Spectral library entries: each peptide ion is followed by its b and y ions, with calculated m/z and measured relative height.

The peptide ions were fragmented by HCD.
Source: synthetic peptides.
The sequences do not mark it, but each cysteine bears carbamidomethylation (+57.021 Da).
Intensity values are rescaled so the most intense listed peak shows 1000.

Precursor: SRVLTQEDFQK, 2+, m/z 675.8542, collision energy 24
147.113 (rel. 327) "y1"
244.140 (rel. 56) "b2"
275.171 (rel. 142) "y2"
422.240 (rel. 553) "y3"
456.293 (rel. 186) "b4"
465.238 (rel. 102) "b8^2+"
537.267 (rel. 169) "y4"
538.772 (rel. 69) "b9^2+"
557.341 (rel. 90) "b5"
602.801 (rel. 68) "b10^2+"
685.399 (rel. 154) "b6"
794.368 (rel. 45) "y6"
814.442 (rel. 251) "b7"
895.416 (rel. 86) "y7"
929.469 (rel. 1000) "b8"
1008.500 (rel. 71) "y8"
1076.537 (rel. 455) "b9"
1107.568 (rel. 109) "y9"
1204.596 (rel. 520) "b10"

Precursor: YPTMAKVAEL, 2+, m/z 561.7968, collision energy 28
132.102 (rel. 140) "y1"
261.123 (rel. 177) "b2"
332.182 (rel. 27) "y3"
362.171 (rel. 80) "b3"
381.215 (rel. 13) "y7^2+"
431.739 (rel. 26) "y8^2+"
480.265 (rel. 1000) "y9^2+"
493.212 (rel. 22) "b4"
496.250 (rel. 78) "b9^2+"
559.345 (rel. 75) "y5"
564.249 (rel. 49) "b5"
630.382 (rel. 201) "y6"
692.344 (rel. 30) "b6"
761.423 (rel. 254) "y7"
791.412 (rel. 59) "b7"
862.470 (rel. 536) "y8"
959.523 (rel. 126) "y9"
991.492 (rel. 86) "b9"

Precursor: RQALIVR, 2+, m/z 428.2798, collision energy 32
175.119 (rel. 1000) "y1"
235.148 (rel. 31) "b4^2+"
274.187 (rel. 62) "y2"
285.167 (rel. 27) "b2"
291.690 (rel. 6) "b5^2+"
341.224 (rel. 35) "b6^2+"
356.204 (rel. 83) "b3"
387.271 (rel. 59) "y3"
469.288 (rel. 364) "b4"
500.355 (rel. 87) "y4"
571.393 (rel. 303) "y5"
582.372 (rel. 709) "b5"
681.441 (rel. 422) "b6"
699.451 (rel. 398) "y6"

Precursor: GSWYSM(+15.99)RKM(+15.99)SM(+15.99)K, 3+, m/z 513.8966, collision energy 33
145.061 (rel. 215) "b2"
147.113 (rel. 190) "y1"
331.140 (rel. 48) "b3"
406.710 (rel. 41) "y6^2+"
480.227 (rel. 46) "y7^2+"
523.743 (rel. 424) "y8^2+"
605.275 (rel. 1000) "y9^2+"
698.315 (rel. 374) "y10^2+"

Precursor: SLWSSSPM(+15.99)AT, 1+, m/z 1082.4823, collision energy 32
120.066 (rel. 2) "y1"
191.103 (rel. 5) "y2"
201.123 (rel. 36) "b2"
338.138 (rel. 83) "y3"
387.203 (rel. 76) "b3"
435.191 (rel. 1000) "y4"
474.235 (rel. 66) "b4"
522.223 (rel. 96) "y5"
561.267 (rel. 10) "b5"
609.255 (rel. 6) "y6"
648.299 (rel. 19) "b6"
696.287 (rel. 9) "y7"
882.366 (rel. 11) "y8"
892.387 (rel. 2) "b8"
963.424 (rel. 2) "b9"